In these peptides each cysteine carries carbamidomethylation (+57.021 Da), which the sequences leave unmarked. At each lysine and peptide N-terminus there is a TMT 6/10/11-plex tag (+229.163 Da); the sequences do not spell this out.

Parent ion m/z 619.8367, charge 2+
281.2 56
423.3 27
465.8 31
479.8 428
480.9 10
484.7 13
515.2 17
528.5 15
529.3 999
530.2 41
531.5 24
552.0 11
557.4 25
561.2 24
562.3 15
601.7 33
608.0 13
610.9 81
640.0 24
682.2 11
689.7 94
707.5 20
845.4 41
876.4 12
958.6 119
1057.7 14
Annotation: y2 +VY at 281.2, b3 +DVI at 557.4, b5 +CQ at 845.4, b6 +I at 958.6, b7 +V at 1057.7, a3 at 529.3, precursor-18^2 at 610.9
ID: DVICQIVY (0.98)
Chemical formula: C53[13C]4H92N11[15N]O16S | Calculated mass: 1237.6580 Da | Precursor mass error: +0.7 ppm | Matched intensity: 61% | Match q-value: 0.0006 | Protein match: 60S ribosomal protein L5 (PAPYR_5505, A0ABQ8UHN3) | Organism: Paratrimastix pyriformis | Observed mass: 1237.659 Da | Peptide ends: one end was not made by the enzyme

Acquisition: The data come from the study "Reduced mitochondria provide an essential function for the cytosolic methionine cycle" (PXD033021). Source organism: Paratrimastix pyriformis. Sample details: material: cells; tmt channels: differential centrifugation subcellular fractions (LOPIT). Proteins were cut into peptides with trypsin. The measurements used Orbitrap Fusion as the mass spectrometer and CID for fragmentation. Fragments were measured at unit resolution, so match them within 0.5 m/z.